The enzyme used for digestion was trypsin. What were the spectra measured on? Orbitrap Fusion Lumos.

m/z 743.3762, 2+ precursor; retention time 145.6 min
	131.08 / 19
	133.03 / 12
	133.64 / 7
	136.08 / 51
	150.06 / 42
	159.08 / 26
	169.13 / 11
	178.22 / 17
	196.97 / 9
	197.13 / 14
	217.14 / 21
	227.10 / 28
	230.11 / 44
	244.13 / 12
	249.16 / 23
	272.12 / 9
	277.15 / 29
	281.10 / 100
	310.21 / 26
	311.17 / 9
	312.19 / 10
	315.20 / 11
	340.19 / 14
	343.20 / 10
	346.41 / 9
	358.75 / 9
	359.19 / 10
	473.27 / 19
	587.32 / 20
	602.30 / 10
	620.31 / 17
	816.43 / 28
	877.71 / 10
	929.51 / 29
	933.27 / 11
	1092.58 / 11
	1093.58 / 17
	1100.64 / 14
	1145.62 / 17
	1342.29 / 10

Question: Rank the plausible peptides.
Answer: SAAIYNPVIYIMM (very strong, 99%)

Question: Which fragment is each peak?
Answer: 131.08 (a2) | 136.08 (imm Y) | 150.06 (y1) | 159.08 (b2) | 169.13 (internal-PV-CO) | 197.13 (internal-PV) | 230.11 (b3) | 249.16 (internal-IY-CO) | 277.15 (internal-IY) | 281.10 (y2) | 310.21 (internal-PVI) | 311.17 (internal-NPV) | 315.20 (a4) | 343.20 (b4) | 473.27 (internal-PVIY) | 602.30 (b6-H2O) | 620.31 (b6) | 816.43 (b8) | 929.51 (b9) | 1092.58 (b10)

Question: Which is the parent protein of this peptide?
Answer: Rhodopsin (RHO, P08100), residues 297 to 309.

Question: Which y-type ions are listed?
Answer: y1 and y2.

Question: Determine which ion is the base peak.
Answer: m/z: 281.10 | Ion: y2 | Description: the last 2 residues (MM), charge 1+

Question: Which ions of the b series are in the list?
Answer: b2, b3, b4, b6, b8, b9 and b10.